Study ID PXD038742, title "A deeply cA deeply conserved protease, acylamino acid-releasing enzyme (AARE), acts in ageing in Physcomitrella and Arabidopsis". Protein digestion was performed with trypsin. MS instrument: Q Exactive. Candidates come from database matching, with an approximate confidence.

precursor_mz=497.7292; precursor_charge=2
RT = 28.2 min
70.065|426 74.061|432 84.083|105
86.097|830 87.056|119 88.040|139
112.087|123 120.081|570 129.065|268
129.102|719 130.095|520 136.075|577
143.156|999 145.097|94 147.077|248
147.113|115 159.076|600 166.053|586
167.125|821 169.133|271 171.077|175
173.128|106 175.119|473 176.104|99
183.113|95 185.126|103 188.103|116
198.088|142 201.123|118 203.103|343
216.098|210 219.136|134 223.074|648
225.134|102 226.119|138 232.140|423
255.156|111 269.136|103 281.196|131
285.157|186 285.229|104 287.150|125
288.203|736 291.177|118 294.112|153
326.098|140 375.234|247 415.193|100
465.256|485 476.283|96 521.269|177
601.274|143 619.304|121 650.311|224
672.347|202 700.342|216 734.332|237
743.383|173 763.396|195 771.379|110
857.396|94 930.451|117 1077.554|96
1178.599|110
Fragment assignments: 175.119 is y1+, 288.203 is y2+, 619.304 is y5+, 734.332 is y6+, 86.097 is immonium L/I, 88.040 is immonium D, 112.087 is immonium R-NH3
Top candidate: M[+15.9949]IDESDLR - strong
Mods: oxidation on M1; Chemical formula: C39H67N11O17S; Calculated mass: 993.4437 Da; Matched intensity: 16%; From protein: Geranylgeranyl diphosphate reductase, chloroplastic (LOC112295439, A9U1T8); Position in protein: 427-434; Observed mass: 993.444 Da; Order not shown by the fragments: M1-I2, E4-D6
Probable co-eluting peptide: NTVTADKLESTASR, 3+, precursor 498.26. Ions: 216.098 is b2+, 521.269 is y5+, 650.311 is y6+, 763.396 is y7+, 1077.554 is y10+, 1178.599 is y11+